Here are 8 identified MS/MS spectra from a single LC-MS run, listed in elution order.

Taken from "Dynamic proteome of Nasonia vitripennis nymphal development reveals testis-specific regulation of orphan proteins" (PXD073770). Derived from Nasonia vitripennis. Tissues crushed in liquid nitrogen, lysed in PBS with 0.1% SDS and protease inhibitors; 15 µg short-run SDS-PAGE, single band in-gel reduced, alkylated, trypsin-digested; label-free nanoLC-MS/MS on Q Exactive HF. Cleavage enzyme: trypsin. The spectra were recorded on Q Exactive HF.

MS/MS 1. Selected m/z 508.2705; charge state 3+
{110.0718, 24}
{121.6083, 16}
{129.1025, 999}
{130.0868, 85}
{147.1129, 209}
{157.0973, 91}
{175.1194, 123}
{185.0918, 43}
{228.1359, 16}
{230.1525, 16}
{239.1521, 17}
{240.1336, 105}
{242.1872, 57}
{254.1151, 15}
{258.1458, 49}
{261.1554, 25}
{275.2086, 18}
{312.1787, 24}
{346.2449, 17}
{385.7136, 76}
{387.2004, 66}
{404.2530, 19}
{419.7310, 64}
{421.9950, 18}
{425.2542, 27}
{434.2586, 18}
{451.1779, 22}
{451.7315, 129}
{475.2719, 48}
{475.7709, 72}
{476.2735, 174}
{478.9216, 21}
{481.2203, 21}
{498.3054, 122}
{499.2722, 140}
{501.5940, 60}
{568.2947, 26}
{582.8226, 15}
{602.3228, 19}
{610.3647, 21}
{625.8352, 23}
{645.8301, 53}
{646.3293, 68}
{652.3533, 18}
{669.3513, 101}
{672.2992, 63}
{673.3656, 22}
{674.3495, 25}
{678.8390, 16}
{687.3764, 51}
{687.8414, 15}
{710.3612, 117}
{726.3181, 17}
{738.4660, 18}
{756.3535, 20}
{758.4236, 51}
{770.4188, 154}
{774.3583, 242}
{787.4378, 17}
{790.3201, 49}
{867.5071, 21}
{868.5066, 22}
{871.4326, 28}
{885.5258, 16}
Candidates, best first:
1. SPSSHQKPASKPDR at M+1, 90%
Fragment ions: 110.0718 [Imm-H]; 157.0973 [a2]; 175.1194 [y1]; 185.0918 [b2]; 254.1151 [b3-H2O]; 385.7136 [y7^2+]; 387.2004 [y3]; 425.2542 [int(QKPA)]; 451.7315 [b9-H2O^2+]; 478.9216 [y13^3+]; 568.2947 [b11^2+]; 602.3228 [y5]; 625.8352 [y11^2+]; 669.3513 [y12^2+]; 673.3656 [y6]; 770.4188 [y7]

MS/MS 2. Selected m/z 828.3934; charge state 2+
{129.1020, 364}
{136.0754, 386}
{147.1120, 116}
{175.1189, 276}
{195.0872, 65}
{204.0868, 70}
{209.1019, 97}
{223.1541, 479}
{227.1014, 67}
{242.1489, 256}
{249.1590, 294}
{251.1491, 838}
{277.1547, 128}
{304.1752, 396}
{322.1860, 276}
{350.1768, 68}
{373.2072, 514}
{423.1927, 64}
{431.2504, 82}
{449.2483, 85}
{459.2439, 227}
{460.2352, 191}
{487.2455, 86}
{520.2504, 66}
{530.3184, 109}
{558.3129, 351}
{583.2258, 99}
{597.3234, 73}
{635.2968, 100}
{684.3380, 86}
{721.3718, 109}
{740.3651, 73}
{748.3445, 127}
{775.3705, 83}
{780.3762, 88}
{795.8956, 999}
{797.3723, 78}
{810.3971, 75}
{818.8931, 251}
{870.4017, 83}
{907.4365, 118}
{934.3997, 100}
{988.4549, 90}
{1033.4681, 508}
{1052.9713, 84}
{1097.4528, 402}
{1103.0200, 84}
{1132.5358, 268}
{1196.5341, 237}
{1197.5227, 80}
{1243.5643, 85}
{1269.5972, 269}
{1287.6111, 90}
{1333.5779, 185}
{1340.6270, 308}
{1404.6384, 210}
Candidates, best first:
1. HLAHVYADNNPTM(ox)R at M+1, 98%
Fragment ions: 136.0754 [Imm-Y]; 175.1189 [y1]; 209.1019 [int(AH)]; 223.1541 [a2]; 251.1491 [b2]; 304.1752 [b3-H2O]; 322.1860 [b3]; 431.2504 [a4]; 459.2439 [b4]; 520.2504 [y4]; 530.3184 [a5]; 558.3129 [b5]; 684.3380 [y6-CH4SO]; 721.3718 [b6]; 748.3445 [y6]; 818.8931 [precursor-H2O^2+]; 870.4017 [y8-CH4SO]; 907.4365 [b8]; 934.3997 [y8]; 1033.4681 [y9-CH4SO]; 1097.4528 [y9]; 1132.5358 [y10-CH4SO]; 1196.5341 [y10]; 1269.5972 [y11-CH4SO]; 1333.5779 [y11]; 1340.6270 [y12-CH4SO]; 1404.6384 [y12]

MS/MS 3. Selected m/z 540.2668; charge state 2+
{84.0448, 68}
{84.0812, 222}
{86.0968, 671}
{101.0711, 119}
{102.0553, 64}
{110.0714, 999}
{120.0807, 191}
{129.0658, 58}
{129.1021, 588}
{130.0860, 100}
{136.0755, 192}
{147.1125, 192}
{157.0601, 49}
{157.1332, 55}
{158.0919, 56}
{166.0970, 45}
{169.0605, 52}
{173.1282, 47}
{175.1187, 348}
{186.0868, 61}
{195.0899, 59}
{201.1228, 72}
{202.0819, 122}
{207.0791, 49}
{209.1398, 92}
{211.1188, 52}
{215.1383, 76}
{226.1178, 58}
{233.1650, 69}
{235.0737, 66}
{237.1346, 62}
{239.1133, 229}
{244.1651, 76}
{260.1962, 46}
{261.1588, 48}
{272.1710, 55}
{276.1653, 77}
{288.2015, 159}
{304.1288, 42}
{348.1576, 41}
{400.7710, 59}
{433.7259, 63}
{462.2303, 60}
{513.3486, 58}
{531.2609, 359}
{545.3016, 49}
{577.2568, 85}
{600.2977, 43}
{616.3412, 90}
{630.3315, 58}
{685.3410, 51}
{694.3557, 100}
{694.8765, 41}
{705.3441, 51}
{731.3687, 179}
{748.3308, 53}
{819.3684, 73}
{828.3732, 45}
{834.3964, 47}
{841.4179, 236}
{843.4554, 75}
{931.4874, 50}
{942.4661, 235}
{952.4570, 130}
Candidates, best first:
1. M(ox)SIDAIQER at M+1, 85%
2. none of these, 15%
Fragment ions: 84.0448 [Imm-E-H2O]; 86.0968 [Imm-L/I]; 101.0711 [Imm-Q]; 102.0553 [Imm-E]; 158.0919 [y1-NH3]; 175.1187 [y1]; 207.0791 [a2]; 235.0737 [b2]; 348.1576 [b3]; 545.3016 [y4]; 616.3412 [y5]; 731.3687 [y6]; 931.4874 [y8]

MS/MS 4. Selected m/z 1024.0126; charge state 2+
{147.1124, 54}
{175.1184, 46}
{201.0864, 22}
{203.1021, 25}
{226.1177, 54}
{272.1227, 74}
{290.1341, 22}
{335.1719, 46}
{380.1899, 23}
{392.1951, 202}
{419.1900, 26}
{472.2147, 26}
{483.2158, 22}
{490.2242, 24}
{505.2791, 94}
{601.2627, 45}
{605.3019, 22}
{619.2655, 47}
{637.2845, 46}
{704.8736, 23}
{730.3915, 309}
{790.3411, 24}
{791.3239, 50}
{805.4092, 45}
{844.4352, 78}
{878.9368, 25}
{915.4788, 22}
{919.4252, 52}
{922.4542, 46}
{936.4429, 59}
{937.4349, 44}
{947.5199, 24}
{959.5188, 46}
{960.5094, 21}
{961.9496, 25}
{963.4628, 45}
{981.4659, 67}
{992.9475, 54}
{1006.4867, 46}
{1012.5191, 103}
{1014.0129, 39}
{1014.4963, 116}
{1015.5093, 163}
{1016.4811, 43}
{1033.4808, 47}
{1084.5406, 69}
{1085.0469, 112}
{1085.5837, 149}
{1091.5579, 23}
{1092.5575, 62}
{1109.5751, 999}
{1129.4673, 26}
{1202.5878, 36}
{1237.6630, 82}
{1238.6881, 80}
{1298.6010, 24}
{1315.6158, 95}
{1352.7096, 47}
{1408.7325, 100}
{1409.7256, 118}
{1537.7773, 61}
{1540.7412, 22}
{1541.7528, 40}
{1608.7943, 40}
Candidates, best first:
1. TTSFAEGNKPPANPQLGGMK at M+2, 99%
Fragment ions: 147.1124 [y1]; 201.0864 [int(AE)]; 203.1021 [b2]; 226.1177 [int(PQ)]; 272.1227 [b3-H2O]; 290.1341 [b3]; 335.1719 [y3]; 380.1899 [int(PPAN)]; 392.1951 [y4]; 419.1900 [b4-H2O]; 490.2242 [b5-H2O]; 505.2791 [y5]; 605.3019 [int(PPANPQ)]; 619.2655 [b6-H2O]; 637.2845 [b6]; 704.8736 [y14^2+]; 730.3915 [y7]; 790.3411 [b8-H2O]; 791.3239 [b8-NH3]; 844.4352 [y8]; 915.4788 [y9]; 919.4252 [b9-NH3]; 936.4429 [b9]; 963.4628 [y19-H2O^2+]; 1012.5191 [y10]; 1014.0129 [precursor-H2O^2+]; 1014.4963 [precursor-NH3^2+]; 1016.4811 [b10-NH3]; 1033.4808 [b10]; 1092.5575 [y11-NH3]; 1109.5751 [y11]; 1237.6630 [y12]; 1298.6010 [b13-NH3]; 1315.6158 [b13]; 1408.7325 [y14]; 1409.7256 [y14 M+1]; 1537.7773 [y15]; 1540.7412 [b15]; 1541.7528 [b15 M+1]; 1608.7943 [y16]

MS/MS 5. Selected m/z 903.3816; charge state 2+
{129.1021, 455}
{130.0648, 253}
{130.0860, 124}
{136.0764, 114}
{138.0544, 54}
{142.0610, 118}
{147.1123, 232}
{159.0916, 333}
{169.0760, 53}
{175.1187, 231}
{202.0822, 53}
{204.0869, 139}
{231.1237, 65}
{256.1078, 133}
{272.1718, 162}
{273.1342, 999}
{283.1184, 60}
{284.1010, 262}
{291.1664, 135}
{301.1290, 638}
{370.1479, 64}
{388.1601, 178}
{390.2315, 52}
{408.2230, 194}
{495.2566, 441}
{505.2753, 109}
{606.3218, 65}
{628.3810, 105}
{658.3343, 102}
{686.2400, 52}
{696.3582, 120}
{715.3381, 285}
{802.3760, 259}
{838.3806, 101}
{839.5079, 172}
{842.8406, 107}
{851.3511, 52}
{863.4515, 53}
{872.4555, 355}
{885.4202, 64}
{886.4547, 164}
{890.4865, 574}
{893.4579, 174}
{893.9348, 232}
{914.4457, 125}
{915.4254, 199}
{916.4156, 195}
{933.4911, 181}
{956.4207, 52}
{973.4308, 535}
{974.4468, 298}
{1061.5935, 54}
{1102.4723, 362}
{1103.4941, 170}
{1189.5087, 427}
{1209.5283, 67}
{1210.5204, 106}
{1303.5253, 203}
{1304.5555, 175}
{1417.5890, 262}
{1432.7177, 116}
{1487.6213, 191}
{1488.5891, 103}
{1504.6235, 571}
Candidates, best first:
1. NWSNNSEGNSGYSGGFK at M+1, 99%
Fragment ions: 129.1021 [y1-H2O]; 130.0860 [y1-NH3]; 136.0764 [Imm-Y]; 147.1123 [y1]; 159.0916 [Imm-W]; 202.0822 [int(SN)]; 273.1342 [a2]; 283.1184 [b2-H2O]; 284.1010 [b2-NH3]; 301.1290 [b2]; 370.1479 [b3-H2O]; 388.1601 [b3]; 408.2230 [y4]; 495.2566 [y5]; 715.3381 [y7]; 802.3760 [y8]; 916.4156 [y9]; 973.4308 [y10]; 1102.4723 [y11]; 1189.5087 [y12]; 1417.5890 [y14]; 1504.6235 [y15]

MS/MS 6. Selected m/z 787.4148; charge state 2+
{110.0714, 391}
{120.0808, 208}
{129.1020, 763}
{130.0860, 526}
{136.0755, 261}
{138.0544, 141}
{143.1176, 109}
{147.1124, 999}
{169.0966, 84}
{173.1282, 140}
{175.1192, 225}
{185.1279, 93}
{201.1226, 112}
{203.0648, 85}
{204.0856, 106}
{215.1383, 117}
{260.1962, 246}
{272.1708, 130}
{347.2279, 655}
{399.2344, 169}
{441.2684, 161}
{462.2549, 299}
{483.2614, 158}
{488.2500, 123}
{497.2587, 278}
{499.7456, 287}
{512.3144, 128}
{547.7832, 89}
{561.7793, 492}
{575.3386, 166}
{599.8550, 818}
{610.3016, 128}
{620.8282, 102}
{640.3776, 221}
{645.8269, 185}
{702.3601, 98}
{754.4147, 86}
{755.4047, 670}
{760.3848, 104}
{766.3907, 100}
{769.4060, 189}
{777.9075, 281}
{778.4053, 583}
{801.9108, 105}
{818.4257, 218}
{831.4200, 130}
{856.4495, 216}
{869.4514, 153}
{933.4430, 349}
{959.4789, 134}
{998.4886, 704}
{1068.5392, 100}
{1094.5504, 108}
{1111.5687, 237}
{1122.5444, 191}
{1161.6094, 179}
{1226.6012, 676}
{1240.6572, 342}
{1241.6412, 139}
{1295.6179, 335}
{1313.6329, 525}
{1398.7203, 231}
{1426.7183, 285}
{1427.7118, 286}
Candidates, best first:
1. RIELQDNEIDSIK at M+1, 99%
Fragment ions: 129.1020 [y1-H2O]; 130.0860 [y1-NH3]; 147.1124 [y1]; 173.1282 [int(SI-CO)]; 201.1226 [int(SI)]; 203.0648 [int(DS)]; 260.1962 [y2]; 347.2279 [y3]; 399.2344 [b3]; 462.2549 [y4]; 499.7456 [b8^2+]; 512.3144 [b4]; 547.7832 [b9-NH3^2+]; 575.3386 [y5]; 640.3776 [b5]; 755.4047 [b6]; 777.9075 [precursor-H2O^2+]; 778.4053 [precursor-NH3^2+]; 818.4257 [y7]; 869.4514 [b7]; 933.4430 [y8]; 998.4886 [b8]; 1094.5504 [b9-NH3]; 1111.5687 [b9]; 1226.6012 [b10]; 1295.6179 [b11-H2O]; 1313.6329 [b11]; 1398.7203 [y12-H2O]; 1426.7183 [b12]; 1427.7118 [b12 M+1]

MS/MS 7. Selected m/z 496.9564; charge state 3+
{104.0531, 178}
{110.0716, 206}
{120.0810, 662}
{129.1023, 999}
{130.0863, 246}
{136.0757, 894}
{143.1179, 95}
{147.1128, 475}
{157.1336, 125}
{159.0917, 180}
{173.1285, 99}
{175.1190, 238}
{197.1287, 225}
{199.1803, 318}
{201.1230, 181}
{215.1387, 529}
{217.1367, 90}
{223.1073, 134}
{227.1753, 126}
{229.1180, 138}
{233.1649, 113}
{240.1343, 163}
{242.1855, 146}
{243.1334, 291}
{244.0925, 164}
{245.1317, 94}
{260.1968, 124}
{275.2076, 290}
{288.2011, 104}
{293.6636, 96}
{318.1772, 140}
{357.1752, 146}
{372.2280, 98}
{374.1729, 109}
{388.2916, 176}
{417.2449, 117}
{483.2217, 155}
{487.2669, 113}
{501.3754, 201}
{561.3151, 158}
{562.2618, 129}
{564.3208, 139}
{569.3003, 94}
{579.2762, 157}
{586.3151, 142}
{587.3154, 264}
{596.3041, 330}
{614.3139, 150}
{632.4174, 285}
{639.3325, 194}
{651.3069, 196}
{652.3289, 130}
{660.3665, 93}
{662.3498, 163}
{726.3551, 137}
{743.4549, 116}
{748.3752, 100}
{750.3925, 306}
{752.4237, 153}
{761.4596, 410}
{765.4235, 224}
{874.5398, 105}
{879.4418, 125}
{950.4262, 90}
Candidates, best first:
1. EKDQLLEMLIKK at M+1, 99%
Fragment ions: 104.0531 [Imm-M]; 129.1023 [y1-H2O]; 130.0863 [y1-NH3]; 147.1128 [y1]; 240.1343 [b2-H2O]; 275.2076 [y2]; 357.1752 [int(DQL)]; 372.2280 [y6-H2O^2+]; 374.1729 [int(LEM)]; 388.2916 [y3]; 483.2217 [b4-H2O]; 501.3754 [y4]; 586.3151 [a5]; 587.3154 [a5 M+1]; 596.3041 [b5-H2O]; 614.3139 [b5]; 632.4174 [y5]; 743.4549 [y6-H2O]; 761.4596 [y6]; 874.5398 [y7]

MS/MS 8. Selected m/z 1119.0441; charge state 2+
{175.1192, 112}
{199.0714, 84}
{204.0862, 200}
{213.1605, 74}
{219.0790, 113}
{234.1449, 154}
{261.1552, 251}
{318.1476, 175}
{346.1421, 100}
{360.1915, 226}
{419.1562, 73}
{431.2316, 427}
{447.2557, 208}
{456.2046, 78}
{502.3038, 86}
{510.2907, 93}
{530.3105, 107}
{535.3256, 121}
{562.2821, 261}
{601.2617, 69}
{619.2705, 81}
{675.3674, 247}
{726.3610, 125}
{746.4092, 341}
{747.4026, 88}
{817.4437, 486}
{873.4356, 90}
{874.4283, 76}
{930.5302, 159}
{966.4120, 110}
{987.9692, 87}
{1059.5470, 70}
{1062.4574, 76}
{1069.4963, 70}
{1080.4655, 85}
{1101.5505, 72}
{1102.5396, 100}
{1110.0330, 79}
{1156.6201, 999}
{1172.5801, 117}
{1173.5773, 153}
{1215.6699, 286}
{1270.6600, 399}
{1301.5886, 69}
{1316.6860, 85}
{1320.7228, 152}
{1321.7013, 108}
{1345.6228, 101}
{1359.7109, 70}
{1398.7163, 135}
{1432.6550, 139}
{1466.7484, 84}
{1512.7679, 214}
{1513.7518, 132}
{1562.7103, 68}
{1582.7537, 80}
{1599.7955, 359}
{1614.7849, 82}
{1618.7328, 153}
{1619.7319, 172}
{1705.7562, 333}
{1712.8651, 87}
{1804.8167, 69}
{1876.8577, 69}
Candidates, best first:
1. GYSESLSNQNPEIAALDSVNK at M+1, 99%
Fragment ions: 261.1552 [y2]; 419.1562 [b4-H2O]; 447.2557 [y4]; 562.2821 [y5]; 619.2705 [b6-H2O]; 675.3674 [y6]; 746.4092 [y7]; 817.4437 [y8]; 930.5302 [y9]; 966.4120 [b9]; 1062.4574 [b10-H2O]; 1080.4655 [b10]; 1110.0330 [precursor-NH3^2+]; 1156.6201 [y11]; 1270.6600 [y12]; 1398.7163 [y13]; 1512.7679 [y14]; 1582.7537 [y15-NH3]; 1599.7955 [y15]; 1712.8651 [y16]; 1876.8577 [b18]